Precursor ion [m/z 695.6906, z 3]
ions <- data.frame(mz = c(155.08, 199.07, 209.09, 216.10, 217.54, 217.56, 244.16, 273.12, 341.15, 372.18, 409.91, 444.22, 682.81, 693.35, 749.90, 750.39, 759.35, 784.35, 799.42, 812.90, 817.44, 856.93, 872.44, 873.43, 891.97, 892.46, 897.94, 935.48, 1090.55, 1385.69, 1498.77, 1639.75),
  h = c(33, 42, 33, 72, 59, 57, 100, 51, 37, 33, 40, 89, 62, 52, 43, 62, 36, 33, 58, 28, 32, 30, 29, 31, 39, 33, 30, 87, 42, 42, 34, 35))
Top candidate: SQSANVLGEAQKLNDSQAPK 90%
Modifications: none | Formula: C86H145N27O33 | Explained intensity: 53% | Neutral mass: 2084.050 Da | Cleavage: one end was not made by the enzyme
Fragment ions: 244.16 y2, 935.48 y18 2+, 216.10 b2, 750.39 y14 2+ isotope, 799.42 y15 2+, 693.35 y13 2+, 749.90 y14 2+, 199.07 b2-NH3, 1385.69 y13, 891.97 y17 2+, 759.35 y7, 1498.77 y14, 372.18 int(SANV), 873.43 y8 isotope, 872.44 y8, 812.90 b16-H2O 2+

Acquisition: The material is from Mus musculus. Recorded for this sample: strain: NRAS-mutated mouse melanoma cells; material: cultured melanoma cells; medium: HAM F-12 with 10% fetal bovine serum; extract: anti-ARAF immunoprecipitation, on-bead tryptic digest. The peptides come from proteins digested with trypsin. Measured on Q Exactive HF-X (HCD).